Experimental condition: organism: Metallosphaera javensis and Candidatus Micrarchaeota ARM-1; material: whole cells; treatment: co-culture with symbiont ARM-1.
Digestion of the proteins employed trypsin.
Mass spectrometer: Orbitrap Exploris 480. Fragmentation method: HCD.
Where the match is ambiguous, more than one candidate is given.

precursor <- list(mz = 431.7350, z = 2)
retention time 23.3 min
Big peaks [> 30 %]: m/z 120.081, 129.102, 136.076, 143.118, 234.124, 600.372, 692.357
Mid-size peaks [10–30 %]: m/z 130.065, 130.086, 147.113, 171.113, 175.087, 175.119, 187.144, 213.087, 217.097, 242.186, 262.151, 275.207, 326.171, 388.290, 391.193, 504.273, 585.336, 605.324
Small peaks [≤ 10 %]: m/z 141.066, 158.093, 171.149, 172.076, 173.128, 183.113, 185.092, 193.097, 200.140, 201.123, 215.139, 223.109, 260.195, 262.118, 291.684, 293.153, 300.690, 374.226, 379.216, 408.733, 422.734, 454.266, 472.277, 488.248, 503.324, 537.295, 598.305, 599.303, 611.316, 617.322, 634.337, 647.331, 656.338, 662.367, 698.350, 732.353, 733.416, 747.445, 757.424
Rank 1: GLSTIESR (99%)
Formula: C35H63N11O14 | Calculated mass: 861.4556 Da | Matched intensity: 19% | Precursor neutral mass: 861.455 Da | Order not shown by the fragments: G1-L2
Peak identities: a2 (143.118), y1-NH3 (158.093), b2 (171.113), y1 (175.119), y2 (262.151), y3 (391.193), p-H2O 2+ (422.734), b5-H2O (454.266), b5 (472.277), y4 (504.273), y5 (605.324), y6 (692.357)